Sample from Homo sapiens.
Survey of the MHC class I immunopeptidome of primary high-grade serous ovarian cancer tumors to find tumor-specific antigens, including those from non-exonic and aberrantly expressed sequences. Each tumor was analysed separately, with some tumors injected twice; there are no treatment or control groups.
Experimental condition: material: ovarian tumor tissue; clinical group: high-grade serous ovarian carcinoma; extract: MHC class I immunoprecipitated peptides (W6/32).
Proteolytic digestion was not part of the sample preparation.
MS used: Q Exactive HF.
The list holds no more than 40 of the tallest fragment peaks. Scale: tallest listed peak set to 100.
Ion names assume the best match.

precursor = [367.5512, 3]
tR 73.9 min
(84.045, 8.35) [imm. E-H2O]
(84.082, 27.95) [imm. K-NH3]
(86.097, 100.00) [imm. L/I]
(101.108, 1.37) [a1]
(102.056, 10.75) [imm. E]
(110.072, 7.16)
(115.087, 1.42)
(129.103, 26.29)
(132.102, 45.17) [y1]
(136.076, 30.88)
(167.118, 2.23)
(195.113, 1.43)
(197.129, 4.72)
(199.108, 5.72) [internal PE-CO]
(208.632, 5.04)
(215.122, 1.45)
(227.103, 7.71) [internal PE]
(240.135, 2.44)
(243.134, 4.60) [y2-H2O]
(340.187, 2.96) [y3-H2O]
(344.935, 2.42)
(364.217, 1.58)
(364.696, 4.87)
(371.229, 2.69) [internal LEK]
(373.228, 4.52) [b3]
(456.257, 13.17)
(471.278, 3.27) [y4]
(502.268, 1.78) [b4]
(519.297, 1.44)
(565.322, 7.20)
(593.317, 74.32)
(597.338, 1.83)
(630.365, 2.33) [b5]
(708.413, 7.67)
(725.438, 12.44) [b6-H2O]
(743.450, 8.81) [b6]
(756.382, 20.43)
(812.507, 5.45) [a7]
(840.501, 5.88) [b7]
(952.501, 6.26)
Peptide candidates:
#1 KMLEKLPEL	0.99
PTMs: none | Theoretical neutral mass: 1099.6311 Da | Residues whose order the peaks leave open: K1-L3